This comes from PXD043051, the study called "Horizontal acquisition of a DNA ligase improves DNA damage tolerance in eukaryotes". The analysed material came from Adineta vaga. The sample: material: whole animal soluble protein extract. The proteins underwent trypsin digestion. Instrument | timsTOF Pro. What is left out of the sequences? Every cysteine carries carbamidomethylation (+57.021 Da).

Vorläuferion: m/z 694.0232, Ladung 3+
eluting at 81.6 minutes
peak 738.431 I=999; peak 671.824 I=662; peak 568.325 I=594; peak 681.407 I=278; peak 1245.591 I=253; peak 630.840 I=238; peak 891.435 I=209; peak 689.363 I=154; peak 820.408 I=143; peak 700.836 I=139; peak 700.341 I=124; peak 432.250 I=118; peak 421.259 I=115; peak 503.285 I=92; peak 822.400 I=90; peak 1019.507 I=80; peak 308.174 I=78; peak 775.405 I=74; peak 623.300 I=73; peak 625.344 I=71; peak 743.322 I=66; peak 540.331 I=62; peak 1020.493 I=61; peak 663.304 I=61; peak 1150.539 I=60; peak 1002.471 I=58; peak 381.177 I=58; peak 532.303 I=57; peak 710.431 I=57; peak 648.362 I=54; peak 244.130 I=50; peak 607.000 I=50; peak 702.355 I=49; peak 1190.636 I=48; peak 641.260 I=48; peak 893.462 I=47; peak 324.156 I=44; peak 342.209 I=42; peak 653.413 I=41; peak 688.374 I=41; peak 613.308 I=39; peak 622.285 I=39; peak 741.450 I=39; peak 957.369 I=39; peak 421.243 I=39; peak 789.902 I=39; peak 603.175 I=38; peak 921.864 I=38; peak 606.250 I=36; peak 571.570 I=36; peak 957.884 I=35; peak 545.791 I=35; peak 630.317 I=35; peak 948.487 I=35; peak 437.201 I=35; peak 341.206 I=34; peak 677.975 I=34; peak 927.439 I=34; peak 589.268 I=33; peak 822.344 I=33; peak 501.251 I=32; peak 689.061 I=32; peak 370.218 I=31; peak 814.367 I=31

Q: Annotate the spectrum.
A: 738.431 (b7) | 671.824 (y12^2+) | 568.325 (b5) | 681.407 (b6) | 1245.591 (y11) | 630.840 (b12^2+) | 891.435 (y8) | 689.363 (y6) | 820.408 (y7) | 700.341 (y13^2+) | 432.250 (y4) | 421.259 (b4) | 503.285 (y5) | 1019.507 (y9) | 308.174 (b3) | 623.300 (y11^2+) | 743.322 (int PEQAMW) | 540.331 (a5) | 663.304 (y12-17^2+) | 1002.471 (y9-17) | 381.177 (int GPPE) | 710.431 (a7) | 244.130 (y2-18) | 324.156 (int PPE) | 653.413 (a6) | 341.206 (b6^2+) | 501.251 (y9-18^2+)

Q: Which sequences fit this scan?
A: HGIIFIGPPEQAMWALGDK, 0.90